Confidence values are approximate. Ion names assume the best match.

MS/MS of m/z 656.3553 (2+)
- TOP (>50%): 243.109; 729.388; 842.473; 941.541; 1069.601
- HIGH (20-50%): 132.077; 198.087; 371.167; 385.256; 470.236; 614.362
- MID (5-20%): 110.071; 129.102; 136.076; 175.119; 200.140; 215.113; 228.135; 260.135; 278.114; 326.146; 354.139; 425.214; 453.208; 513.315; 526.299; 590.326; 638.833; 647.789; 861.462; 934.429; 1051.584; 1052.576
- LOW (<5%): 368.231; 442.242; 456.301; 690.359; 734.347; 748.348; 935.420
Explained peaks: 175.119 (y1) | 385.256 (y3) | 513.315 (y5) | 614.362 (y6) | 729.388 (y7) | 842.473 (y8) | 941.541 (y9) | 1069.601 (y10) | 243.109 (b2) | 371.167 (b3) | 470.236 (b4) | 368.231 (y3-17) | 1051.584 (y10-18) | 1052.576 (y10-17) | 526.299 (y10-18^2) | 590.326 (y11-18^2) | 354.139 (b3-17) | 453.208 (b4-17) | 215.113 (a2) | 442.242 (a4) | 200.140 (int. QV-28) | 228.135 (int. QV)
Proposed sequence: (cam)-GQQVLDTGAPIR
Match confidence: more likely than not
Other contenders: n/a

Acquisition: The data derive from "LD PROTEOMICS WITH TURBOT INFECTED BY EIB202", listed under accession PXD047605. Origin (species): Scophthalmus maximus. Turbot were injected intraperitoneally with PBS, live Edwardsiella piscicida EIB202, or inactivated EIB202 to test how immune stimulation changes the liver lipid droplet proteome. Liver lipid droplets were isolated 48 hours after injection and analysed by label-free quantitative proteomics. Recorded for this sample: material: liver lipid droplets; time: 48 hours post-injection; treatment: PBS injection (control). The peptides result from digestion with trypsin. These are HCD spectra acquired on Q Exactive HF.